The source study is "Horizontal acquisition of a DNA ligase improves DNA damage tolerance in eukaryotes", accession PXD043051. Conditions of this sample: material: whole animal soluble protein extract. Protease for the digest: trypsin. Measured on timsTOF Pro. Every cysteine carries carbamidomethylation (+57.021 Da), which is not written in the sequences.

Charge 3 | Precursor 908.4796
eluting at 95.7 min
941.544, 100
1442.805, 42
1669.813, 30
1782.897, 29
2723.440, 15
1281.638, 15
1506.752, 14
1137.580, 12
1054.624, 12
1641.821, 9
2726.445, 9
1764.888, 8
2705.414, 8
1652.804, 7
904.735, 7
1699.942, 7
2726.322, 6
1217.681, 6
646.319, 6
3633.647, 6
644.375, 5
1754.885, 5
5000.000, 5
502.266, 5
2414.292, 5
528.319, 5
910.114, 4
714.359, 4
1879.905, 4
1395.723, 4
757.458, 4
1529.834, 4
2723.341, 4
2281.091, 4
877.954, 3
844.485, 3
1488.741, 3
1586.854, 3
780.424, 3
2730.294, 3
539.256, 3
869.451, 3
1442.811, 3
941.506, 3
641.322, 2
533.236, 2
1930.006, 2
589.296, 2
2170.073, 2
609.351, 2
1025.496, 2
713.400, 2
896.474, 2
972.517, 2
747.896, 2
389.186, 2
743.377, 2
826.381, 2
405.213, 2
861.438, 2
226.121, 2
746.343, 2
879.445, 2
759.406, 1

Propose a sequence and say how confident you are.
YFLDKLDEIGSPQYLPSIQDILR - 99%

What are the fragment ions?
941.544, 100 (y8)
1442.805, 42 (y12)
1669.813, 30 (b14)
1782.897, 29 (b15)
2723.440, 15 (parent)
1281.638, 15 (b11)
1506.752, 14 (b13)
1137.580, 12 (b9)
1054.624, 12 (y9)
1641.821, 9 (a14)
2726.445, 9 (n/a)
1764.888, 8 (b15-H2O)
2705.414, 8 (n/a)
1652.804, 7 (b14-NH3)
904.735, 7 (n/a)
1699.942, 7 (y15)
2726.322, 6 (n/a)
1217.681, 6 (y10)
646.319, 6 (n/a)
3633.647, 6 (n/a)
644.375, 5 (y5)
1754.885, 5 (n/a)
5000.000, 5 (n/a)
502.266, 5 (int(PQYL))
2414.292, 5 (n/a)
528.319, 5 (n/a)
910.114, 4 (n/a)
714.359, 4 (n/a)
1879.905, 4 (n/a)
1395.723, 4 (n/a)
757.458, 4 (y6)
1529.834, 4 (y13)
2723.341, 4 (n/a)
2281.091, 4 (n/a)
877.954, 3 (n/a)
844.485, 3 (y7)
1488.741, 3 (b13-H2O)
1586.854, 3 (y14)
780.424, 3 (b6)
2730.294, 3 (n/a)
539.256, 3 (b4)
869.451, 3 (n/a)
1442.811, 3 (n/a)
941.506, 3 (n/a)
641.322, 2 (b11++)
533.236, 2 (n/a)
1930.006, 2 (n/a)
589.296, 2 (b10-NH3++)
2170.073, 2 (n/a)
609.351, 2 (y10++)
1025.496, 2 (n/a)
713.400, 2 (y12-NH3++)
896.474, 2 (n/a)
972.517, 2 (y17++)
747.896, 2 (n/a)
389.186, 2 (n/a)
743.377, 2 (n/a)
826.381, 2 (n/a)
405.213, 2 (int(QYL))
861.438, 2 (n/a)
226.121, 2 (int(PQ))
746.343, 2 (n/a)
879.445, 2 (n/a)
759.406, 1 (n/a)

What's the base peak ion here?
Peak at m/z 941.544, assigned y8: the last 8 residues (PSIQDILR), charge 1+.

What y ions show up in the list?
y5, y6, y7, y8, y9, y10, y12, y13, y14, y15 and y17.